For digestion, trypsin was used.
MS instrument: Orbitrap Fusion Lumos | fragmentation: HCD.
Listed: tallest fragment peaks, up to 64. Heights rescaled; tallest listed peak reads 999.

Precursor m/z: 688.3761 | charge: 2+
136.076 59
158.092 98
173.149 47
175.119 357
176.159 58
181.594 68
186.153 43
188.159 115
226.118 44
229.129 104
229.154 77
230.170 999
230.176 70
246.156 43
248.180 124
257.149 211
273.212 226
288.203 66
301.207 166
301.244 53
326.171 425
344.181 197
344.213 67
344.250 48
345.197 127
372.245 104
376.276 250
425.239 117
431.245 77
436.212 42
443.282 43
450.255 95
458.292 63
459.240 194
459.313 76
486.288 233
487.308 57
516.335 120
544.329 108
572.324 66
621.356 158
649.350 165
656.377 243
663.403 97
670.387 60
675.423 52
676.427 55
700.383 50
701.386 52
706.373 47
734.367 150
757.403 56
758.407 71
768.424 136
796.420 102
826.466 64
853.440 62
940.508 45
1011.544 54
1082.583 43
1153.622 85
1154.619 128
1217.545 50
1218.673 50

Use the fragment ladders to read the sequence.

The uncharged mass of the precursor at m/z 688.3761 (2+) is 1374.738 Da.

b series | from N-terminus | start H+ (1.007):
b1 301.207: +300.200 = A with the terminal +229.16
b2 372.245: +71.038 = A
b3 486.288: +114.043 = N
b4 649.350: +163.062 = Y
b5 796.420: +147.070 = F
b6 853.440: +57.020 = G
From the end of the b ladder to the whole peptide (MH+, less water): 504.29 = a gap, perhaps K(+229.16) + M(+15.99)

These singly charged ions give only part of the sequence: (+229.16)-AANYFG<504.29>.

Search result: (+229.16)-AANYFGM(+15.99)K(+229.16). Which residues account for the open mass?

504.29: M(+15.99)K(+229.16), 504.293 by calculation
The whole peptide comes to 1374.737 Da, against 1374.738 measured.

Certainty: almost certain, 99%
Assigned peaks: Imm-Y = 136.076, whole tag = 230.170, a1 = 273.212, b1 = 301.207, a2 = 344.250, b2 = 372.245, y1 = 376.276, a3 = 458.292, y2-CH4SO = 459.313, b3 = 486.288, y3-CH4SO = 516.335, a4 = 621.356, b4 = 649.350, precursor-CH4SO++ = 656.377, y4-CH4SO = 663.403, a5 = 768.424, b5 = 796.420, y5-CH4SO = 826.466, b6 = 853.440, y6-CH4SO = 940.508, y7-CH4SO = 1011.544